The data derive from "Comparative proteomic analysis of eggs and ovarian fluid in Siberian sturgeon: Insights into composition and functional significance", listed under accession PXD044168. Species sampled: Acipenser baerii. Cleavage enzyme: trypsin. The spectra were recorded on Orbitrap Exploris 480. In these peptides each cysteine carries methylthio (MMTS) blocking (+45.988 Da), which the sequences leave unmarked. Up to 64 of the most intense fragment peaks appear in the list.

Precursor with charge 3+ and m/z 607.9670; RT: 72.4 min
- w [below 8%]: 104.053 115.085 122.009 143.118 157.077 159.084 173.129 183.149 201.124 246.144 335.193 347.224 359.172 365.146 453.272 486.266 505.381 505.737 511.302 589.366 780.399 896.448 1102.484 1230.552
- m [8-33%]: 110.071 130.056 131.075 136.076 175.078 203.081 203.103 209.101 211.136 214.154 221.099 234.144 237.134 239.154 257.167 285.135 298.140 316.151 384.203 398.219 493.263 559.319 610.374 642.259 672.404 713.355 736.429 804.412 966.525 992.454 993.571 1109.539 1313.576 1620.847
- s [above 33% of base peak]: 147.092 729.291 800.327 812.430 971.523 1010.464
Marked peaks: y2 at 234.144; y3 at 335.193; y5 at 493.263; y6 at 642.259; y7 at 729.291; y7^2 at 365.146; y8 at 800.327; y10 at 1010.464; y10^2 at 505.737; y11 at 1109.539; b3 at 316.151; b6 at 713.355; b7 at 812.430; y10-H2O at 992.454; b3-H2O at 298.140; internal SL-CO at 173.129; internal SL at 201.124; internal TT at 203.103; internal HV at 237.134; internal FH at 285.135; internal FHV at 384.203; internal LFH at 398.219; internal LLFH at 511.302; imm(H) at 110.071
Best match: DSLLFHVPLASCGTTSK (very high)
PTMs: only the fixed ones
Calculated mass: 1820.8801 Da
Mass error: -0.5 ppm
Backbone bonds with an ion: 9 of 16
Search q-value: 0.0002
Protein match: Zona pellucida sperm-binding protein 2-like (ZP2, A0AAD8FMP8)
Residues: 399-415
Precursor neutral mass: 1820.879 Da
Order not fixed by the main ion series: D1-L3, L4-H6, P8-L9, G13-T14, S16-K17